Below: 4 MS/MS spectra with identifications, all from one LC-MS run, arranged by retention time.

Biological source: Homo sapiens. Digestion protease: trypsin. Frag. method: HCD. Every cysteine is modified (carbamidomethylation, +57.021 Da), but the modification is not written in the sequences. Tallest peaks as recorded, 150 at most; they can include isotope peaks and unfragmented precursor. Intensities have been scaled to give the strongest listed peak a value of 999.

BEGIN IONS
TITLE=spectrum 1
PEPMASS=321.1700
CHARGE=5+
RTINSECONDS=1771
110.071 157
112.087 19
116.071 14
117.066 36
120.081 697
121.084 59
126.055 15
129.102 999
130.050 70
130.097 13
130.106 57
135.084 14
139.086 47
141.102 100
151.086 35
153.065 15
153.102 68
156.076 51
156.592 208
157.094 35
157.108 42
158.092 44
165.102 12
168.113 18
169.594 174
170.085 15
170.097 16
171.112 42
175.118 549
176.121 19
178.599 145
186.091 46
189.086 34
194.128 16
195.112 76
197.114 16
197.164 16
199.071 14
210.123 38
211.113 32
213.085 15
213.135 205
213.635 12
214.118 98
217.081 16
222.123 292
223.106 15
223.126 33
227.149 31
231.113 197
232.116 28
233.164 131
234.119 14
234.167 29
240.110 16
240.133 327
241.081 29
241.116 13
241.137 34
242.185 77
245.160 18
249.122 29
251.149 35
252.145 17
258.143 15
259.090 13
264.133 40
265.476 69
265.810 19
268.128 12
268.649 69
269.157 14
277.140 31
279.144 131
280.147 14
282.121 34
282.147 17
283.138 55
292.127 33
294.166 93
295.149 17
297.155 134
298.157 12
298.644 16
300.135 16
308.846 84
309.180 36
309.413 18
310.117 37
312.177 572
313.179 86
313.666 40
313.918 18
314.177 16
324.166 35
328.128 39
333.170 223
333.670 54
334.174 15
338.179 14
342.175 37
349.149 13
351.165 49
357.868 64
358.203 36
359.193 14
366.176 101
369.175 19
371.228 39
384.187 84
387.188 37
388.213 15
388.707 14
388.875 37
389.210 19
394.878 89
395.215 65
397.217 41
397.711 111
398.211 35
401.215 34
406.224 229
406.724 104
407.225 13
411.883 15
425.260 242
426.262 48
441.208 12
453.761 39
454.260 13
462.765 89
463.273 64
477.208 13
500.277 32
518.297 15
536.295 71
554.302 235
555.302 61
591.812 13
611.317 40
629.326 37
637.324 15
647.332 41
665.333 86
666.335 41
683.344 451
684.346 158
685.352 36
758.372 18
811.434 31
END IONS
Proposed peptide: EKGSEFLKEELHR - near certain, 99%
Theoretical neutral mass: 1600.8209 Da
Bond coverage: 9 of 12
Observed mass: 1600.814 Da
Order not fixed by the main ion series: E1-K2, G3-E5
Matched peaks: imm(F) at 120.081, y2+ at 312.177, y1+ at 175.118, y5+ at 683.344, b2-H2O+ at 240.133, y3+ at 425.260, y4+ at 554.302, y6++ at 406.224, y5-H2O++ at 333.170, y2++ at 156.592, y3++ at 213.135, y5+ iso1 at 684.346, imm(H) at 110.071, b3-H2O+ at 297.155, y6-NH3++ at 397.711, y6++ iso1 at 406.724, y2-H2O+ at 294.166, y7++ at 462.765, y2+ iso1 at 313.179, y5-H2O+ at 665.333, b4-H2O+ at 384.187, y7+++ at 308.846, internal LK at 242.185, y8++ at 536.295, y4-H2O++ at 268.649, y8+++ at 357.868, y4+ iso1 at 555.302, imm(F) iso1 at 121.084, y5-H2O++ iso1 at 333.670, y3+ iso1 at 426.262, y1-NH3+ at 158.092, y1-H2O+ at 157.108, y5-H2O+ iso1 at 666.335, y6-H2O++ at 397.217, internal LKE at 371.228, y7-H2O++ at 453.761, y5++ at 342.175, internal KEE at 387.188, y5+ iso2 at 685.352, y8+++ iso1 at 358.203, y7+++ iso1 at 309.180, y6-NH3++ iso1 at 398.211, y2++ iso1 at 157.094, internal LH at 251.149, b2-H2O+ iso1 at 241.137, internal SE-CO at 189.086, y6+ at 811.434, internal EE-H2O at 241.081, internal KEE-H2O at 369.175, y1+ iso1 at 176.121, imm(R-NH3) at 112.087, y2-NH3+ at 295.149, internal SE at 217.081, y5-H2O++ iso2 at 334.174, internal EFLK at 518.297, b2+ at 258.143, internal SE-H2O at 199.071, y7-H2O++ iso1 at 454.260, y6++ iso2 at 407.225, y9-H2O++ at 591.812, internal EE at 259.090, y3++ iso1 at 213.635, b3-H2O+ iso1 at 298.157

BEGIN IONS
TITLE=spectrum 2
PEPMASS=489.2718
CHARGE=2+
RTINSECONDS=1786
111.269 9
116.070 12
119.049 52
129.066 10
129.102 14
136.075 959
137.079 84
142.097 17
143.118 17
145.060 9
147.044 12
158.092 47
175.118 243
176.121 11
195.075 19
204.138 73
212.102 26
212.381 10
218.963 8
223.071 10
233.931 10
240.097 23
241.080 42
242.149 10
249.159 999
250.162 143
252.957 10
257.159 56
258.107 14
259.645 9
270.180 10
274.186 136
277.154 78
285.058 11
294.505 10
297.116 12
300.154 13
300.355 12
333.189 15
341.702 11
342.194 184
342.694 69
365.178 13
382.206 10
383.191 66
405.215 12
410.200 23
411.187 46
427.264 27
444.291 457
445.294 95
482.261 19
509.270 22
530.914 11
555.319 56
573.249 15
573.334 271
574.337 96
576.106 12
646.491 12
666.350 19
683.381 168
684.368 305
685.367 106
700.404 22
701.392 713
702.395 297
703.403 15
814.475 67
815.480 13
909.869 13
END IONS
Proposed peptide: YIQQ[+0.9840]GLVR - near certain, 99%
Theoretical neutral mass: 976.5342 Da
Bond coverage: 6 of 7
Observed mass: 976.529 Da
Order not fixed by the main ion series: G5-L6
Matched peaks: a2+ at 249.159, imm(Y) at 136.075, y6+ at 701.392, y4+ at 444.291, y6-NH3+ at 684.368, y6+ iso1 at 702.395, y5+ at 573.334, y1+ at 175.118, a2+ iso1 at 250.162, y2+ at 274.186, y6-NH3+ iso1 at 685.367, y5+ iso1 at 574.337, y4+ iso1 at 445.294, imm(Y) iso1 at 137.079, b2+ at 277.154, y7+ at 814.475, y2-NH3+ at 257.159, y1-NH3+ at 158.092, y4-NH3+ at 427.264, y6+ iso2 at 703.403, internal QQ[+0.9840] at 258.107, internal Q[+0.9840]GL at 300.154, y7+ iso1 at 815.480, b3+ at 405.215, y1+ iso1 at 176.121, internal GLV at 270.180, internal IQ at 242.149

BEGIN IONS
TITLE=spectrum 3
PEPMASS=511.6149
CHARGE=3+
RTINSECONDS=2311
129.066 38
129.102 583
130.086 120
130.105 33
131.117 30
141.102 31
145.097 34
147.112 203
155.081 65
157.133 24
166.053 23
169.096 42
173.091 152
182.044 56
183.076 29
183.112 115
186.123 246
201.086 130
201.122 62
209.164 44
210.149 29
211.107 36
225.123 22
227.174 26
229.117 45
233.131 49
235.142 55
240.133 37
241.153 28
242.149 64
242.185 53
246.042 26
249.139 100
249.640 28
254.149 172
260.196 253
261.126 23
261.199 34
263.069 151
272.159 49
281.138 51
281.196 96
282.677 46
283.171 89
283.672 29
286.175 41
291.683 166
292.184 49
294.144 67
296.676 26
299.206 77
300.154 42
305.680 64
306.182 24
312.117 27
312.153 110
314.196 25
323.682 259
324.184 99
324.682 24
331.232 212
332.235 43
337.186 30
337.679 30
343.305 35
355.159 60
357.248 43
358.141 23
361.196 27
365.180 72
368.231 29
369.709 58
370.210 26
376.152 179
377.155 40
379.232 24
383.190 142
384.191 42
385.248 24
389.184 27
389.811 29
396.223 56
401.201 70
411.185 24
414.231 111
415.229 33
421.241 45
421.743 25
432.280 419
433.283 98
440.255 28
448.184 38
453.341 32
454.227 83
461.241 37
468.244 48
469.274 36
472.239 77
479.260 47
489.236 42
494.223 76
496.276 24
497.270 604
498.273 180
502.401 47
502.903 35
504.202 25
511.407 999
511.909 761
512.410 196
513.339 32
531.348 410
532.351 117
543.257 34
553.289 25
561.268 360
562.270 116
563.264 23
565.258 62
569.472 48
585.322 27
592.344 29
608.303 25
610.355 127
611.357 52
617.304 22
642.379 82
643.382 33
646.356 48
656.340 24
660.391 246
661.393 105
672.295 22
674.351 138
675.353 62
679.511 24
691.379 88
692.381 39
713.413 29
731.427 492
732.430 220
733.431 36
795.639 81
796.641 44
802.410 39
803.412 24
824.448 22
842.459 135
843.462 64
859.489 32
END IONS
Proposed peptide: GKIDM[+15.9949]LQAEVTALK - near certain, 99%
Theoretical neutral mass: 1531.8280 Da
Bond coverage: 12 of 13
Observed mass: 1531.823 Da
Order not fixed by the main ion series: G1-K2
Matched peaks: b5-CH4SO+ at 497.270, y1-H2O+ at 129.102, y7+ at 731.427, y4+ at 432.280, y5+ at 531.348, b5+ at 561.268, y2+ at 260.196, b2+ at 186.123, y6+ at 660.391, y7+ iso1 at 732.430, y3+ at 331.232, y1+ at 147.112, b5-CH4SO+ iso1 at 498.273, internal IDM[+15.9949] at 376.152, internal VTA-H2O at 254.149, internal TA at 173.091, internal DM[+15.9949] at 263.069, b6+ at 674.351, y8-NH3+ at 842.459, internal AE at 201.086, b6-CH4SO+ at 610.355, y1-NH3+ at 130.086, y5+ iso1 at 532.351, b5+ iso1 at 562.270, internal VT-H2O at 183.112, b4+ at 414.231, y6+ iso1 at 661.393, y4+ iso1 at 433.283, b3-H2O+ at 281.196, y6-H2O+ at 642.379, b3+ at 299.206, internal AEVT at 401.201, internal TA-H2O at 155.081, internal LQ at 242.149, y8-NH3+ iso1 at 843.462, internal VT at 201.122, b6+ iso1 at 675.353, b4-H2O+ at 396.223, y2-H2O+ at 242.185, b6-CH4SO+ iso1 at 611.357, b5++ at 281.138, internal VTA at 272.159, internal M[+15.9949]L-CO at 233.131, a6+ at 646.356, internal ID at 229.117, y8-H2O++ at 421.241, y3+ iso1 at 332.235, b2-NH3+ at 169.096, internal IDM[+15.9949]L at 489.236, internal AEV at 300.154, internal TAL at 286.175, internal IDM[+15.9949] iso1 at 377.155, b7+ at 802.410, y7+ iso2 at 733.431, y2+ iso1 at 261.199, b5-H2O+ at 543.257, internal TA-CO at 145.097, y1-H2O+ iso1 at 130.105, y6-H2O+ iso1 at 643.382, y5-H2O+ at 513.339, y8+ at 859.489, b3-H2O++ at 141.102, b6++ at 337.679, internal AE-H2O at 183.076, y7-H2O+ at 713.413, internal M[+15.9949]LQ at 389.184, y8-H2O++ iso1 at 421.743, b6-H2O+ at 656.340, b7+ iso1 at 803.412, internal M[+15.9949]L at 261.126

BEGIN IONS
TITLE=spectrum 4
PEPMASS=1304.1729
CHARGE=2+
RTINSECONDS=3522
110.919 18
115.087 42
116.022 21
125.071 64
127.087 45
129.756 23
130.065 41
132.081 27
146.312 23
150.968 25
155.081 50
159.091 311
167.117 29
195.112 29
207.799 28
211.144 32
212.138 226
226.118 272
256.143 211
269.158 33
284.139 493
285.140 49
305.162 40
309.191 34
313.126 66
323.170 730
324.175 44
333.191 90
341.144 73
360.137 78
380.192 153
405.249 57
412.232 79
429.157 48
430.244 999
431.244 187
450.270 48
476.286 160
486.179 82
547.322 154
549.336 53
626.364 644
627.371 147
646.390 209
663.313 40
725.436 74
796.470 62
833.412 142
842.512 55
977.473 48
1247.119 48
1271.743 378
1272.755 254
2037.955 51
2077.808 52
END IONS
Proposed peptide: [+42.0106]-MWSGPPQPDQGLPPPLAAVPVPWK - very likely, 90%
Theoretical neutral mass: 2606.3356 Da
Bond coverage: 7 of 23
Observed mass: 2606.331 Da
Order not fixed by the main ion series: M1-W2, S3-L12, P13-A17, P20-V21, W23-K24
Matched peaks: y3+ at 430.244, internal PPQ at 323.170, y5+ at 626.364, internal PW at 284.139, y12+ at 1271.743, imm(W) at 159.091, internal PQ at 226.118, y12+ iso1 at 1272.755, internal PW-CO at 256.143, y3+ iso1 at 431.244, internal PPPLA at 476.286, internal PPPLAA at 547.322, internal GPPQ at 380.192, y5+ iso1 at 627.371, y2+ at 333.191, b4-H2O+ at 486.179, y3-H2O+ at 412.232, b2+ at 360.137, y6+ at 725.436, internal QPD at 341.144, y7+ at 796.470, internal LPPP at 405.249, internal PPLAAV at 549.336, internal GP at 155.081, internal PW iso1 at 285.140, b3-H2O+ at 429.157, internal PPLAA at 450.270, internal GP-CO at 127.087, internal PPQ iso1 at 324.175, internal LP at 211.144, internal PP-CO at 167.117, internal PP at 195.112